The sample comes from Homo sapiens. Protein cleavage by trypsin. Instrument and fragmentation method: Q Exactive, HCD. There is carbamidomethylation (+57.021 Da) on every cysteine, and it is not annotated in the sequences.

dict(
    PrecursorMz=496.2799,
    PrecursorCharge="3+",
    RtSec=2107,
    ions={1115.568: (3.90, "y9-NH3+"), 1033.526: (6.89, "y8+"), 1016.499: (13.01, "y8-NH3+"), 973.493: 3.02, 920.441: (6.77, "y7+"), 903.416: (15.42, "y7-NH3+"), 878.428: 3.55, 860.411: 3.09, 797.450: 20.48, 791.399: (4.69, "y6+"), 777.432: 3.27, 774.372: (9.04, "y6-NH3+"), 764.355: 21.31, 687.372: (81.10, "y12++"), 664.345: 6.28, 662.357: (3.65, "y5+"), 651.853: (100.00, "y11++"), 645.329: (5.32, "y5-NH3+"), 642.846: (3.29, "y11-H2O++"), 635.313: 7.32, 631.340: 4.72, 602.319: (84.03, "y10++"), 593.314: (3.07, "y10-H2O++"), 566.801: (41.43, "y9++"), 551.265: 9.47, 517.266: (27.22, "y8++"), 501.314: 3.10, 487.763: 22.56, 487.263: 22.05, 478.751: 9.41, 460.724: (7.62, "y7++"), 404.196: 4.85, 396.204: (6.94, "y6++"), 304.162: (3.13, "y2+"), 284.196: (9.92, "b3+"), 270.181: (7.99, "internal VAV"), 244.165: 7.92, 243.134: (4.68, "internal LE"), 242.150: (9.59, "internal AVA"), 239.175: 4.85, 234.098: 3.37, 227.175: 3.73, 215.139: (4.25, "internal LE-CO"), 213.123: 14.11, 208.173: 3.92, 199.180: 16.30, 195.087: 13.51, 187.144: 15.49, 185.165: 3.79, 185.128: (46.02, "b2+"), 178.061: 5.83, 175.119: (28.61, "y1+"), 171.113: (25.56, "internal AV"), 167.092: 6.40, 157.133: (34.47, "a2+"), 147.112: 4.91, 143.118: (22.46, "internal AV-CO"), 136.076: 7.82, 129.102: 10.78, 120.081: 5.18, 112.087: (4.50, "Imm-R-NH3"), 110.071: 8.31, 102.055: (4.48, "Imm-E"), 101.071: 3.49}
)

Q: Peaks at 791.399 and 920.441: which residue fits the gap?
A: Spacing 129.042 -> glutamate (E), residue mass 129.043.

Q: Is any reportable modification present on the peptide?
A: No, none.

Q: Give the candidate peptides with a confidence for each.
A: IAVAVLEETTRER (almost certain, 99%)

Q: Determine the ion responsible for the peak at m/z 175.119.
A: m/z 175.119 is assigned as y1+, that is, the last residue (R), charge 1+.